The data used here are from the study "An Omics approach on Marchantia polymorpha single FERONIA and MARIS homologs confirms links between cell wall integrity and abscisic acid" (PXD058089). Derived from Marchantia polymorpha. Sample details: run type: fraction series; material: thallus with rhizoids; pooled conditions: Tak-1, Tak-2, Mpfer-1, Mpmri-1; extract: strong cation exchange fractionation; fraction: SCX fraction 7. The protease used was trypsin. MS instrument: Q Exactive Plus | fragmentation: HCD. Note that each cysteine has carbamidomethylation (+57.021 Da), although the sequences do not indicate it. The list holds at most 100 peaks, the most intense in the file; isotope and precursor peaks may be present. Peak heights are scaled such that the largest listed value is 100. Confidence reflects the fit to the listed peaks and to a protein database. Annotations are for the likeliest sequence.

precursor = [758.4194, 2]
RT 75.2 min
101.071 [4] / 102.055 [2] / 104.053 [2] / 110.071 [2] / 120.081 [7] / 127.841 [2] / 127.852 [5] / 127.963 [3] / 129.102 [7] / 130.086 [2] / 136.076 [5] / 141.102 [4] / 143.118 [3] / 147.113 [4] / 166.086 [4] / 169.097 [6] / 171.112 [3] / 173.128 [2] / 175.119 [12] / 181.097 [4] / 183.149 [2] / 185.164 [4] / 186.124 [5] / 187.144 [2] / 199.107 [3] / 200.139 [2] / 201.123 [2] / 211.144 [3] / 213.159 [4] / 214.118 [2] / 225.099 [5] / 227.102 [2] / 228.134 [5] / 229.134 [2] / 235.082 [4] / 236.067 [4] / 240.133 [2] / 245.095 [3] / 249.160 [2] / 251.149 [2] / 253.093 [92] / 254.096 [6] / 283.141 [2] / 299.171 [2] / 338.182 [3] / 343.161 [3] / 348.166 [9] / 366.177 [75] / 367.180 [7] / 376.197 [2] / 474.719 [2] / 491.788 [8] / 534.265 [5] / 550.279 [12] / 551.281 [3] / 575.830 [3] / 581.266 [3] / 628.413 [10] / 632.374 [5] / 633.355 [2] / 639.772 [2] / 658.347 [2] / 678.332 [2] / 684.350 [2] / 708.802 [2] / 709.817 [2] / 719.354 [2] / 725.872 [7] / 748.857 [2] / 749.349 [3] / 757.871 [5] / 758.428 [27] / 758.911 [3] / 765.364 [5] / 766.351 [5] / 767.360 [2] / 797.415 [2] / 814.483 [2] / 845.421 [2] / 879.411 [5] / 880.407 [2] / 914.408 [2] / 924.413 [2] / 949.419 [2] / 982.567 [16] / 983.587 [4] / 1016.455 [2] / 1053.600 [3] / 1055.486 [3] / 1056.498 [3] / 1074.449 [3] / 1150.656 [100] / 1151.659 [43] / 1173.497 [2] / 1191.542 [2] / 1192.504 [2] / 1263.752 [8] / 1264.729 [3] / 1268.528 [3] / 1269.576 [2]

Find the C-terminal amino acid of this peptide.
Arginine, symbol R.

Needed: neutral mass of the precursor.
The neutral mass is 1514.824 Da, from (m/z − 1.00728) × 2.

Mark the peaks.
175.12 y1 +R
628.41 y5
814.48 y7 +AD
982.57 y9 +PA
491.79 y9^2+
1053.60 y10 +A
1150.66 y11 +P
575.83 y11^2+
632.37 y12^2+ +L
253.09 b2 +DH
366.18 b3 +L
534.27 b5 +PA
235.08 b2-H2O
348.17 b3-H2O
684.35 b7-H2O
225.10 a2
338.18 a3
141.10 internal PA-CO
169.10 internal PA
183.15 internal LP-CO
185.16 internal VL-CO
200.14 internal QV-CO
211.14 internal LP
213.16 internal VL
228.13 internal QV
240.13 internal APA
251.15 internal HL
101.07 Q immonium
110.07 H immonium
254.10 b2 M+1
367.18 b3 M+1
1151.66 y11 M+1

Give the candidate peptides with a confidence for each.
DHLPAPAADIQVLR (confidence 99%)